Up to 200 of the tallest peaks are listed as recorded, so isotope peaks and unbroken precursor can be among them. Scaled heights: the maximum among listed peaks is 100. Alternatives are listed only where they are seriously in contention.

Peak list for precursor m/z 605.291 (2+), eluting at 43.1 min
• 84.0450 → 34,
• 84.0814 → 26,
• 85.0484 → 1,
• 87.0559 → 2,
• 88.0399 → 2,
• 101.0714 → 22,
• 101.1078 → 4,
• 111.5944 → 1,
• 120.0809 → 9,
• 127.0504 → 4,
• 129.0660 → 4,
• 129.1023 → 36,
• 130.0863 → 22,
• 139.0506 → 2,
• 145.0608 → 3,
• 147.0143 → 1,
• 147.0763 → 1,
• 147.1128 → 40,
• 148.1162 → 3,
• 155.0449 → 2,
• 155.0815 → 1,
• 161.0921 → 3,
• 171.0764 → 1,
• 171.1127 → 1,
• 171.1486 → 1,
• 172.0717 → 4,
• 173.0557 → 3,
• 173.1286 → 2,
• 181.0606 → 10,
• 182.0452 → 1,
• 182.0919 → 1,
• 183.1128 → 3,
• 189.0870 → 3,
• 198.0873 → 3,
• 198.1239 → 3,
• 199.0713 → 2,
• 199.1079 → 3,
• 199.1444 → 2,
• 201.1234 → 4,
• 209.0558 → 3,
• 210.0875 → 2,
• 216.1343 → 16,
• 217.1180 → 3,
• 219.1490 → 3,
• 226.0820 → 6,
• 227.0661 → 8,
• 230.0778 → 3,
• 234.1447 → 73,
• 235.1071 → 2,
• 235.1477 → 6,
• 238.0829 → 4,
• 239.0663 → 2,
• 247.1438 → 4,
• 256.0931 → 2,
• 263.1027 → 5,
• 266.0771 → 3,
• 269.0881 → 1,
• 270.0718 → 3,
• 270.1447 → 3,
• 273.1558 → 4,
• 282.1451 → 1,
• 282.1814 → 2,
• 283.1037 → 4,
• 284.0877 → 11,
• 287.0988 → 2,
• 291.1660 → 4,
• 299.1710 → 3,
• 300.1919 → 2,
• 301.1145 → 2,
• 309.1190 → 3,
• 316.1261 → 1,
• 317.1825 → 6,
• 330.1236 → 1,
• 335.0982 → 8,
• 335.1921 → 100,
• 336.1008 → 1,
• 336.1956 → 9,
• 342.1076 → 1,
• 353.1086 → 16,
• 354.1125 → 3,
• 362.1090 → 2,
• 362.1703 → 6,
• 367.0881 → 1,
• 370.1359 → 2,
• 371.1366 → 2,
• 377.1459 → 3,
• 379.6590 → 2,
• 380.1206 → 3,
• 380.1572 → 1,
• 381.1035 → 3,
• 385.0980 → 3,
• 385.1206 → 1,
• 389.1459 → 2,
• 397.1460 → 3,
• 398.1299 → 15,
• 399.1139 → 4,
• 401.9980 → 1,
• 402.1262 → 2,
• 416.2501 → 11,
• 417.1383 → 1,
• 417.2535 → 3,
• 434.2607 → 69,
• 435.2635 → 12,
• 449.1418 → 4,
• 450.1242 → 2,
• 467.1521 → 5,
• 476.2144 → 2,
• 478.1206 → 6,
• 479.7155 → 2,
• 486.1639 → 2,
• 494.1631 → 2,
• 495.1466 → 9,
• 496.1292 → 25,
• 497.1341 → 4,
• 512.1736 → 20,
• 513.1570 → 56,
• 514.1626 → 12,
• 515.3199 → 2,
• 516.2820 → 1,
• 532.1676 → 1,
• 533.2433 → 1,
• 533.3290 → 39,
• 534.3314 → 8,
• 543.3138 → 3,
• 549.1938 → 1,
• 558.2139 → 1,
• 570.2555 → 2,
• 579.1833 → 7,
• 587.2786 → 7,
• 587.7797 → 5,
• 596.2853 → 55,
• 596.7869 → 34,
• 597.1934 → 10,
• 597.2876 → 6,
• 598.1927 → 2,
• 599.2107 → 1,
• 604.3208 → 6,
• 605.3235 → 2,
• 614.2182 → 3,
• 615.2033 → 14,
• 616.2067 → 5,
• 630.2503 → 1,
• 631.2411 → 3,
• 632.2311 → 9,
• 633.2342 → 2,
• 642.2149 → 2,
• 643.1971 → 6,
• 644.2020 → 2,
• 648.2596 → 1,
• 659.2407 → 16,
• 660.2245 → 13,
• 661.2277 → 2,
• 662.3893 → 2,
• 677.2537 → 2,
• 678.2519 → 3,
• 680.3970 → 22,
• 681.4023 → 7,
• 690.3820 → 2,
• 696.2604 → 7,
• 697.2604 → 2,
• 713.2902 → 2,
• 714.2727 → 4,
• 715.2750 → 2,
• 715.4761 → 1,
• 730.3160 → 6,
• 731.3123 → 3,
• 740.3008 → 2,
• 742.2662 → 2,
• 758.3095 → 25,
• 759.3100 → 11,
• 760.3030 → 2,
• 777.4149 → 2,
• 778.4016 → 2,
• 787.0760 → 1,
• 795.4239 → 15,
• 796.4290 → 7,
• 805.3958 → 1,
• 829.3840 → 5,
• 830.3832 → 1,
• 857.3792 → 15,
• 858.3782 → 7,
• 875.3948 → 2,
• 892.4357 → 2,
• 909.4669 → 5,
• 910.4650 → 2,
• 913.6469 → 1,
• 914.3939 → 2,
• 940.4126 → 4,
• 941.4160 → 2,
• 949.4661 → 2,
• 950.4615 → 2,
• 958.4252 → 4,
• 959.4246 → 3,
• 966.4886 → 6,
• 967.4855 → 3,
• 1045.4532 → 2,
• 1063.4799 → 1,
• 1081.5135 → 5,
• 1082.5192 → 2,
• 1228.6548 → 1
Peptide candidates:
1. QN(deam)GNDFVVTSK | confident, 99%
Molecular formula: C51H80N14O20 | Calculated mass: 1208.5673 Da | Share of listed intensity explained: 75% | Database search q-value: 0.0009
Fragment ions: 335.1921 [y(3)+], 234.1447 [y(2)+], 434.2607 [y(4)+], 513.1570 [b(5)-NH3+], 596.2853 [precursor-H2O++], 147.1128 [y(1)+], 533.3290 [y(5)+], 129.1023 [y(1)-H2O+], 596.7869 [precursor-H2O++ 13C], 84.0450 [imm. Q-NH3], 84.0814 [imm. K-NH3], 758.3095 [b(7)-H2O+], 680.3970 [y(6)+], 130.0863 [y(1)-NH3+], 101.0714 [a(1)+], 512.1736 [b(5)-H2O+], 216.1343 [y(2)-H2O+], 659.2407 [b(6)-H2O+], 398.1299 [b(4)-NH3+], 857.3792 [b(8)-H2O+], 795.4239 [y(7)+], 660.2245 [b(6)-NH3+], 435.2635 [y(4)+ 13C], 514.1626 [b(5)-NH3+ 13C], 416.2501 [y(4)-H2O+], 284.0877 [b(3)-NH3+], 759.3100 [b(7)-H2O+ 13C], 120.0809 [imm. F], 336.1956 [y(3)+ 13C], 534.3314 [y(5)+ 13C], 227.0661 [b(2)-NH3+], 796.4290 [y(7)+ 13C], 681.4023 [y(6)+ 13C], 858.3782 [b(8)-H2O+ 13C], 317.1825 [y(3)-H2O+], 235.1477 [y(2)+ 13C], 226.0820 [b(2)-H2O+], 362.1703 [internal DFV], 597.2876 [precursor-H2O++ 13C2], 966.4886 [y(9)+], 263.1027 [internal DF], 909.4669 [y(8)+], 1081.5135 [y(10)+], 247.1438 [internal FV], 172.0717 [internal GN], 283.1037 [b(3)-H2O+], 958.4252 [b(9)-H2O+], 201.1234 [internal VT], 101.1078 [imm. K], 173.0557 [internal N(deam)G], 145.0608 [internal N(deam)G-CO], 377.1459 [internal NDF], 219.1490 [internal FV-CO], 183.1128 [internal VT-H2O], 967.4855 [y(9)+ 13C], 397.1460 [b(4)-H2O+], 189.0870 [internal TS], 959.4246 [b(9)-H2O+ 13C], 161.0921 [internal TS-CO], 148.1162 [y(1)+ 13C], 417.2535 [y(4)-H2O+ 13C], 217.1180 [y(2)-NH3+], 230.0778 [internal ND], 301.1145 [b(3)+], 287.0988 [internal N(deam)GN], 661.2277 [b(6)-NH3+ 13C], 199.1444 [internal VV], 476.2144 [internal NDFV], 777.4149 [y(7)-H2O+], 778.4016 [y(7)-NH3+], 87.0559 [imm. N], 402.1262 [internal N(deam)GND], 1082.5192 [y(10)+ 13C], 300.1919 [internal VVT], 910.4650 [y(8)+ 13C], 515.3199 [y(5)-H2O+], 173.1286 [internal VT-CO], 88.0399 [imm. D], 235.1071 [internal DF-CO], 949.4661 [y(9)-NH3+], 662.3893 [y(6)-H2O+], 950.4615 [y(9)-NH3+ 13C], 677.2537 [b(6)+], 282.1814 [internal VVT-H2O], 892.4357 [y(8)-NH3+], 875.3948 [b(8)+], 1045.4532 [b(10)-H2O+], 171.0764 [internal TS-H2O], 85.0484 [imm. Q-NH3 13C], 171.1486 [internal VV-CO]

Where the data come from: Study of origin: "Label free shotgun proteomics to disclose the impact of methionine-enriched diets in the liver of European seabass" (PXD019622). Source organism: Dicentrarchus labrax. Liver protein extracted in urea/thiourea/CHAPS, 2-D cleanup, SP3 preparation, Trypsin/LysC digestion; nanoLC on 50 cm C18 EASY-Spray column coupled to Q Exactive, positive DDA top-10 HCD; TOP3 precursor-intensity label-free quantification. Experimental condition: material: liver; time: 85 days of feeding. The protease here was trypsin. Acquisition instrument: Q Exactive.